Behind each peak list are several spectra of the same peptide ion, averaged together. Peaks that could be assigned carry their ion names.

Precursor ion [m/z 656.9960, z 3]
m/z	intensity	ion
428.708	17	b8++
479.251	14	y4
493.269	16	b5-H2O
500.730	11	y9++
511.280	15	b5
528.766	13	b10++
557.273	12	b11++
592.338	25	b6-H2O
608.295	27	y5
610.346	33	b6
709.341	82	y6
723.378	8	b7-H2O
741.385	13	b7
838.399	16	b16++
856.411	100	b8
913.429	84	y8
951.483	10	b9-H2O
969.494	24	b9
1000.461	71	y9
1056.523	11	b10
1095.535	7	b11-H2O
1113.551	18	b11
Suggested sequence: EKGPVVMDLSGFTEQGFK
P(correct): 99%
Chemical formula: C88H137N21O28S | Cleavages seen: 11 of 17 | Order not fixed by the main ion series: E1-V5, Q15-G16, F17-K18

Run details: Sample species: Zea mays. Ions fragmented via CID.